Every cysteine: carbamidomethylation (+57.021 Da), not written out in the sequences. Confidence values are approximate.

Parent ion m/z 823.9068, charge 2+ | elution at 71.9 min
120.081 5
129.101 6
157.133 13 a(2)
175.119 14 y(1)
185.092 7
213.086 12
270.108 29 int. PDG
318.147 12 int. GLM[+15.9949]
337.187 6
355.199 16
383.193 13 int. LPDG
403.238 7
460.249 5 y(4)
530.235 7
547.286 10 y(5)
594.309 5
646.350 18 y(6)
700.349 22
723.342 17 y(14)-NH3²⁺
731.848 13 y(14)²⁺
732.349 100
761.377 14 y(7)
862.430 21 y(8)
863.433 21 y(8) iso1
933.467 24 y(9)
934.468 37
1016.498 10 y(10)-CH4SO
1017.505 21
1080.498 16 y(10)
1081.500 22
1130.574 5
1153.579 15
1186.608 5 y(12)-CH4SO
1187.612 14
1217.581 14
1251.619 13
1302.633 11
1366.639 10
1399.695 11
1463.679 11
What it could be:
#1 ALPDGLM[+15.9949]ATDVSGLDR: 0.99
Calculated monoisotopic mass: 1645.7981 Da
Error: +0.6 ppm
Protein match: Alveolin domain containing intermediate filament IMC10 (ALV12, A0A125YHT9)
Position in protein: 469-484
Taxon: Toxoplasma gondii
Order taken from the database: A1-L2, P3-L6, G13-D15

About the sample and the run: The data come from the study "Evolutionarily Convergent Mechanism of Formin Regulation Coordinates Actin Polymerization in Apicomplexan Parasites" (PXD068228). The sample is from Toxoplasma gondii ME49. Recorded for this sample: strain: ME49; extract: in-gel tryptic digest. Proteolysis: trypsin. Mass spectrometer used: Orbitrap Eclipse.